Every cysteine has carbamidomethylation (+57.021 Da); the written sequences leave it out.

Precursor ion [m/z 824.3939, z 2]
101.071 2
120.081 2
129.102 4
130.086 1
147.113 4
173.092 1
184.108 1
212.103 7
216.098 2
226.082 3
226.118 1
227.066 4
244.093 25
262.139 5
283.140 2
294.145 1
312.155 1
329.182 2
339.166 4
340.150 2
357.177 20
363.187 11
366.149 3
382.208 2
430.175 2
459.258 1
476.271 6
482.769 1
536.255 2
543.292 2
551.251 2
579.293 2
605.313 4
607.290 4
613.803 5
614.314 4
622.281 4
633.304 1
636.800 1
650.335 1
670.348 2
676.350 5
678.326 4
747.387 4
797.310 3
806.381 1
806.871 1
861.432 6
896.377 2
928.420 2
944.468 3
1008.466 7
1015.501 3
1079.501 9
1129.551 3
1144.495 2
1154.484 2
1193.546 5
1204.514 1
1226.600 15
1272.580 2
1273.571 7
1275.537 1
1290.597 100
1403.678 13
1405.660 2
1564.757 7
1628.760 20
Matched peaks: 1290.597 (y12), 244.093 (b2), 357.177 (b3), 1226.600 (y12-CH4SO), 1403.678 (y13), 363.187 (y3), 1079.501 (y10), 212.103 (internal PN), 1008.466 (y9), 1273.571 (y12-NH3), 861.432 (y8), 476.271 (y4), 1193.546 (y11), 676.350 (y6), 262.139 (y2), 129.102 (y1-H2O), 622.281 (b6-NH3), 339.166 (b3-H2O), 605.313 (y5), 147.113 (y1), 747.387 (y7), 227.066 (b2-NH3), 226.082 (b2-H2O), 944.468 (y9-CH4SO), 1015.501 (y10-CH4SO), 1129.551 (y11-CH4SO), 430.175 (internal PNAM(+15.99)), 340.150 (b3-NH3), 283.140 (internal PNA), 101.071 (a1), 1272.580 (y12-H2O), 216.098 (a2), 329.182 (a3), 1154.484 (b11-NH3), 551.251 (b5-NH3), 184.108 (internal PN-CO), 636.800 (y12-H2O 2+), 130.086 (y1-NH3)
Peptide: QDLPNAM(+15.99)NAAEITDK picked at isotope +1 (90%)
Elemental formula: C67H111N19O27S

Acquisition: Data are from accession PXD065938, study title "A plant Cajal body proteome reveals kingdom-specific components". The sample analysed here came from Nicotiana benthamiana. Conditions of this sample: material: leaf nuclear fractions and isolated Cajal bodies; extract: fluorescence-activated sorted nuclei and particles, crosslink reversed; method: label-free, Orbitrap Exploris 480, top20 HCD; pooled peak list. Protease used: trypsin. These are deconvoluted peaks, so an ion of higher charge, the precursor included, can appear at its 1+ m/z.